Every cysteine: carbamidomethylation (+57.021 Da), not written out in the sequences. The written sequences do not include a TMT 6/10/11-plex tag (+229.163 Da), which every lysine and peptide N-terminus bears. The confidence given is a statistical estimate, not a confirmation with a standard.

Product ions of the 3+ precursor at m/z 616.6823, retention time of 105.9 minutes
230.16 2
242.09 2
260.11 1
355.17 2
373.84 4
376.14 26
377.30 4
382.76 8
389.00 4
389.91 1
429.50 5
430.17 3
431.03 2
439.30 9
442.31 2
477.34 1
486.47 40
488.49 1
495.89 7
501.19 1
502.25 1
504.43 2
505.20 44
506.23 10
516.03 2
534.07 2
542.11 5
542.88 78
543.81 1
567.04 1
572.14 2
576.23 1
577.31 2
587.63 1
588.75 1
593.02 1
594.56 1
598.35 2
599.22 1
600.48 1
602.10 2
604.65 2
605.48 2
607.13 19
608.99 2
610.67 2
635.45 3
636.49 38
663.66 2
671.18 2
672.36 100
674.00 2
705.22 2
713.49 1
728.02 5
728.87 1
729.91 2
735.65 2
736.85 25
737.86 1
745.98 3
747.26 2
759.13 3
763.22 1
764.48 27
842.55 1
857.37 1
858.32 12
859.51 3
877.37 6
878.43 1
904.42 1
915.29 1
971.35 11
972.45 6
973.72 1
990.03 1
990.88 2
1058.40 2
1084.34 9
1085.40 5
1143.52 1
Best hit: EAASNGVLIQMEK
How sure: almost certain
Modifications: only the fixed ones
Calculated mass: 1847.0228 Da
Precursor mass error: +1.2 ppm
Matched intensity: 77%
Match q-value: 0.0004
Explained peaks:
b11++	672.36
b9++	542.88
y2	505.20
b8++	486.47
y3	636.49
y4	764.48
y1	376.14
b10++	607.13
b7	858.32
b8	971.35
y2 iso1	506.23
y5++	439.30
b9	1084.34
y4++	382.76
y6++	495.89
y5	877.37
b9 iso1	1085.40
y1 iso1	377.30
b2	430.17
b7 iso1	859.51
b6	759.13
y4-NH3	747.26
y5 iso1	878.43

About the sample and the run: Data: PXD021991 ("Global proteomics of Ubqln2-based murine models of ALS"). The study covers Homo sapiens and Mus musculus. The sample: material: hippocampus; tmt channels: Ubqln2 knockout and wild type littermates mixed; method: TMT10-plex SPS-MS3, Orbitrap Fusion; fraction: 5. Digestion: trypsin. Fragment ions were generated by CID. Expect fragment mass errors of up to 0.5 m/z.